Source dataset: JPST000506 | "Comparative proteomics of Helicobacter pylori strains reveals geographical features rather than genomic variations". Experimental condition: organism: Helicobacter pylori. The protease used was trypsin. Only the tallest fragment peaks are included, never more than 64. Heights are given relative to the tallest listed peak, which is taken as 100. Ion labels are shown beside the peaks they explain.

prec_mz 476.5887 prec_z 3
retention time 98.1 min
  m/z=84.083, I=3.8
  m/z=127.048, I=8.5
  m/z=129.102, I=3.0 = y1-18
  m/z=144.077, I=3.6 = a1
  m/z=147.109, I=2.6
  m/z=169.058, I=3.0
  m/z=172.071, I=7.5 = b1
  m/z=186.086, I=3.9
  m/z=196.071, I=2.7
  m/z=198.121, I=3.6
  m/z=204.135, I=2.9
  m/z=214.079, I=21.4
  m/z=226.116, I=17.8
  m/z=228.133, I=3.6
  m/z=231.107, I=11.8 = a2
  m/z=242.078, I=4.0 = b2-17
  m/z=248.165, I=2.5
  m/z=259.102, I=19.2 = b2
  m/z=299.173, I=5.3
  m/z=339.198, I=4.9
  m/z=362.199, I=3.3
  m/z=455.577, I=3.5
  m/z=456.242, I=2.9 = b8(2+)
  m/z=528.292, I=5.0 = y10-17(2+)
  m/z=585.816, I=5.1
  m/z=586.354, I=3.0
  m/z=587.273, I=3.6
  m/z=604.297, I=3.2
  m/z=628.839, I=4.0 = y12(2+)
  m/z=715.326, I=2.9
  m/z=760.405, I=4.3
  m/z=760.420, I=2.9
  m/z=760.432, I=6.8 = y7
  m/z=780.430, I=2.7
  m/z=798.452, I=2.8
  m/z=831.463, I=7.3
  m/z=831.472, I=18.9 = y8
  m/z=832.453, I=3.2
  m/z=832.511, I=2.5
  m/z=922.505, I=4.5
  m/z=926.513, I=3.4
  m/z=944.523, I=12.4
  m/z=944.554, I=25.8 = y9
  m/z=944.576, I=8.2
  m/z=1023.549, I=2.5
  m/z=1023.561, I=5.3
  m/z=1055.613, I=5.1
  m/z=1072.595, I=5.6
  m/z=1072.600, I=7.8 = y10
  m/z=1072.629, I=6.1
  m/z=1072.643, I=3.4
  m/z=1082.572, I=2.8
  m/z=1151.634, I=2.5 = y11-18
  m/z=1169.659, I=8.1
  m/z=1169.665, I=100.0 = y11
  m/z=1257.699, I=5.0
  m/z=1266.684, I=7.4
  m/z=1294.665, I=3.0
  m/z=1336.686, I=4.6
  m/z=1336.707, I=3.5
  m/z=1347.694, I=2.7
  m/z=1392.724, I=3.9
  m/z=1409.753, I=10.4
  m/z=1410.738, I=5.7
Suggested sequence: (+57.02)-NSPQLASRPTATK
Confidence in the match: 85%
Alternatives: anything else, probability 15%
Modifications: carbamidomethylation on the N-terminus
Formula: C59H102N20O21
Theoretical neutral mass: 1426.7528 Da
Error: -6.0 ppm
Explained intensity: 47%